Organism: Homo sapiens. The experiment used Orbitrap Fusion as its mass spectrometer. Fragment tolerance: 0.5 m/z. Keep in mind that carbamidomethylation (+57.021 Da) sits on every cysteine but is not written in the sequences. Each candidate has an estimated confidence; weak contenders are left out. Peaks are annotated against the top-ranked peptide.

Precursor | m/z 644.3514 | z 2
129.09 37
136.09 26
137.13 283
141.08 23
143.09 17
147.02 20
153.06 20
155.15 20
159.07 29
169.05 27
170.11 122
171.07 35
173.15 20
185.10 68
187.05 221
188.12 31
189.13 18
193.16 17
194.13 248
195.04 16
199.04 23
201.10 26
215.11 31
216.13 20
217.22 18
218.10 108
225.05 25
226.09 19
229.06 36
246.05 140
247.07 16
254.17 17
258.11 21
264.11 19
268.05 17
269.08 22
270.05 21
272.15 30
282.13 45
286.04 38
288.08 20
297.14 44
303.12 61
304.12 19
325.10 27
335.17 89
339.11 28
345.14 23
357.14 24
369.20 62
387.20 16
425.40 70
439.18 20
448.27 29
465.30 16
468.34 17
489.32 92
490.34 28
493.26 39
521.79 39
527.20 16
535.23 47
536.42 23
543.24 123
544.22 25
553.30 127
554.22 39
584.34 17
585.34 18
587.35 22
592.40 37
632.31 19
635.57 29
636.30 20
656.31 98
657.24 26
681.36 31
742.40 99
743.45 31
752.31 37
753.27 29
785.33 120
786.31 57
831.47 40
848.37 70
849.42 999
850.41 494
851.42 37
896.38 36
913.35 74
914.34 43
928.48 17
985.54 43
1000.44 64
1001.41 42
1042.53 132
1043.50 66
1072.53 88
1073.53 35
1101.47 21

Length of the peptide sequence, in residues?
12 residues long.

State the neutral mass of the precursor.
1286.688 Da. Working: subtract the proton mass 1.00728 from the m/z, then multiply by 2.

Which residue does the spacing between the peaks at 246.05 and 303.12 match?
Gap 57.07: glycine (G), residue mass 57.02.

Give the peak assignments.
y1 185.10 | y2 272.15 | y5 553.30 | y6 681.36 | y7 752.31 | y8 849.42 | y9 985.54 | y9++ 493.26 | y10 1042.53 | y10++ 521.79 | b2 246.05 | b3 303.12 | y8-H2O 831.47 | b2-NH3 229.06 | b3-NH3 286.04 | b11-H2O++ 543.24 | a2 218.10 | y5 isotope 554.22 | y8 isotope 850.41 | y10 isotope 1043.50

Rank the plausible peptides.
NMGK(+8.01)PAQPALSR(+10.01)
Probability correct: 99%

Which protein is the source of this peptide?
RNA cytidine acetyltransferase (NAT10, Q9H0A0), residues 799 to 810.

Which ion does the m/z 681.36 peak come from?
m/z 681.36 = y6; the last 6 residues (QPALSR), charge 1+.

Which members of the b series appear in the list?
b2 and b3.